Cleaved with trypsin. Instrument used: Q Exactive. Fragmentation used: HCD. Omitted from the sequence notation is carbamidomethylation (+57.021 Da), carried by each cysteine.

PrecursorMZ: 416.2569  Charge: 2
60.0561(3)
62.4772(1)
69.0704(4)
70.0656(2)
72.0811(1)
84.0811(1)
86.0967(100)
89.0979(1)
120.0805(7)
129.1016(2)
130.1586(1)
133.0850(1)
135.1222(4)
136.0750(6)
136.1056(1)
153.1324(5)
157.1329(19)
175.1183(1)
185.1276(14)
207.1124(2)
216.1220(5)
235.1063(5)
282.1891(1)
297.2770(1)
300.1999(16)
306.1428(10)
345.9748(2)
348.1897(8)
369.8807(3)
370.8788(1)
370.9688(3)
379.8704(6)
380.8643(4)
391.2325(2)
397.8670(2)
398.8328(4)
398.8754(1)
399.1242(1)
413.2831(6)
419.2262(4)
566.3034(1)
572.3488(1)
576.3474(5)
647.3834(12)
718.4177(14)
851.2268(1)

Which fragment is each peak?
Imm-L/I 86.0967, Imm-F 120.0805, y1-H2O 135.1222, Imm-Y 136.0750, y1-NH3 136.1056, y1 153.1324, a2 157.1329, b2 185.1276, AY-CO internal 207.1124, AY internal 235.1063, y2-H2O 282.1891, y2 300.1999, AAY internal 306.1428, AYL internal 348.1897, a4 391.2325, y3 413.2831, b4 419.2262, y4 576.3474, y5 647.3834, y6 718.4177

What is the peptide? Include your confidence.
IAAYLFK(+6)
Confidence in the match: near certain